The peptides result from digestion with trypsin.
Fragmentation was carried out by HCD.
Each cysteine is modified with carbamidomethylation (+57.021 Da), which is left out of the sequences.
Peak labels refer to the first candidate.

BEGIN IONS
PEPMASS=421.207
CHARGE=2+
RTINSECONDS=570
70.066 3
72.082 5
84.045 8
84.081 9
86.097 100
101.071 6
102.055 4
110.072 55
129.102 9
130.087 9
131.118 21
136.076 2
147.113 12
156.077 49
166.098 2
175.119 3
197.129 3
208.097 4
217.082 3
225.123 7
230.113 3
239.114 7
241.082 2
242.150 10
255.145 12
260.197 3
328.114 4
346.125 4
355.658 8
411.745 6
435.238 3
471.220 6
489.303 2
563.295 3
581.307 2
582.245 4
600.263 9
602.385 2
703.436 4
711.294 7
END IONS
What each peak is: 156.077 [y1+]; 255.145 [y2+]; 471.220 [y4+]; 600.263 [y5+]; 242.150 [b2+]; 711.294 [y6-NH3+]; 355.658 [y6-H2O++]; 225.123 [b2-NH3+]; 217.082 [ES internal]; 328.114 [ESE-H2O internal]; 346.125 [ESE internal]; 72.082 [immonium V]; 84.045 [immonium E-H2O]; 86.097 [immonium L/I]; 101.071 [immonium Q]; 102.055 [immonium E]; 110.072 [immonium H]
First choice: LQESEVH, probability 90%
PTMs: none
Theoretical neutral mass: 840.3977 Da
Matched intensity: 72%
Neutral mass: 840.399 Da
Termini: one end was not made by the enzyme
Residues whose order the peaks leave open: L1-Q2, S4-E5